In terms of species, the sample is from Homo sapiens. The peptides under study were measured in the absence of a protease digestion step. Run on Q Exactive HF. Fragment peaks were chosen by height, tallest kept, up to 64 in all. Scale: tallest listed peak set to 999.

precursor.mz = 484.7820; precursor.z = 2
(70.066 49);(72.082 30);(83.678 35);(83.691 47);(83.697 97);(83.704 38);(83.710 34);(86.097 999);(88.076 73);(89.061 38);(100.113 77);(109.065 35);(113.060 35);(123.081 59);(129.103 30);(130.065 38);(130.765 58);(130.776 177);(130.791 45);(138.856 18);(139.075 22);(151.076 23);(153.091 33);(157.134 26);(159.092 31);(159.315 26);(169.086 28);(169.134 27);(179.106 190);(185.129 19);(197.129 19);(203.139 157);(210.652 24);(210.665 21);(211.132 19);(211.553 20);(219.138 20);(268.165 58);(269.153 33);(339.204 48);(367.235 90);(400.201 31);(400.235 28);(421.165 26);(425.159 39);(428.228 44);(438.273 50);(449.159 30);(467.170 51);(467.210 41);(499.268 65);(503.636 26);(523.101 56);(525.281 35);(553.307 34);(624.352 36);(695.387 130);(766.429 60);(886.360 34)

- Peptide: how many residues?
  Peptide length = 10 residues.

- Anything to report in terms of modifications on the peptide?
  The answer is no.

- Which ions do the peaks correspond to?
  imm(P)	70.066
imm(V)	72.082
imm(L/I)	86.097
imm(W)	159.092
int(PV-CO)	169.134
y2-H2O	185.129
int(PV)	197.129
y2	203.139
b3	268.165
b4	339.204
int(PVAV)	367.235
int(AVWA)	428.228
b5	438.273
b6	624.352
b7	695.387
b8	766.429

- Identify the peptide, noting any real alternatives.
  APVAVWAALA
Assignment confidence: 99%

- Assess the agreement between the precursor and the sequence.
  The calculated m/z equals 484.7818; accordingly, the error equals +0.4 ppm.